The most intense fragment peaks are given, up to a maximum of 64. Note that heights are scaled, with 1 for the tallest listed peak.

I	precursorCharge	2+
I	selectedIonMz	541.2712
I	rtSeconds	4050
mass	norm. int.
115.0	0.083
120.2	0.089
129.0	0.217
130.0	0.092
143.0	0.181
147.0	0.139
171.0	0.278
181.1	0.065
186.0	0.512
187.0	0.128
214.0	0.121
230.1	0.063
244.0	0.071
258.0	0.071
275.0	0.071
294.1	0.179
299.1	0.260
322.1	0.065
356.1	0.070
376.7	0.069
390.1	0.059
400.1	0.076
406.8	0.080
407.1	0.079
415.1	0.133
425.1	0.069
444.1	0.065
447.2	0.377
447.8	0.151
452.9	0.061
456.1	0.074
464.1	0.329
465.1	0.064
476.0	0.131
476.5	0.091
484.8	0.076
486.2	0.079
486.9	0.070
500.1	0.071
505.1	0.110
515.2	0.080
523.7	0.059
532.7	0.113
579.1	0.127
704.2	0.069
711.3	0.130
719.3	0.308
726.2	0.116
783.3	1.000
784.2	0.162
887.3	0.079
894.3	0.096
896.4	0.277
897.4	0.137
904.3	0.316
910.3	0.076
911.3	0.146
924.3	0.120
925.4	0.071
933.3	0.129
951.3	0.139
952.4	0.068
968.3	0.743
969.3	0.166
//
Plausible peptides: {"IGQGFDGLM(ox)K": "99%"}
Mods: oxidation on M9 | Molecular formula: C47H76N12O15S | Calculated monoisotopic mass: 1080.5274 Da | Precursor error: +0.4 ppm | Matched intensity: 51% | From protein: Cytochrome c5 family protein (H16_A3614, Q0K5Q0) | Protein positions: 116-125 | Measured neutral mass: 1080.528 Da | Residues whose order the peaks leave open: none
Fragment assignments: 129.0 y1-18, 143.0 a2, 147.0 y1, 171.0 b2, 294.1 y2, 299.1 b3, 356.1 b4, 390.1 y3-17, 407.1 y3, 447.2 y4-17 or y8-18(2+), 456.1 y8(2+), 464.1 y4, 465.1 y4 13C, 484.8 y9(2+), 486.2 b5-17, 579.1 y5, 726.2 y6, 783.3 y7, 784.2 y7 13C, 894.3 y8-17, 911.3 y8, 968.3 y9, 969.3 y9 13C

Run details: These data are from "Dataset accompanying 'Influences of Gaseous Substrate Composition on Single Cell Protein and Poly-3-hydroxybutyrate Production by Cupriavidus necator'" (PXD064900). Origin (species): Cupriavidus necator H16. Sample details: strain: H16 (ATCC 17699); material: cell pellet; medium: defined minimal medium DSM 55 modified. Proteins were cut into peptides with trypsin. Mass spectrometer: Orbitrap Fusion Lumos. Fragment tolerance: 0.5 m/z.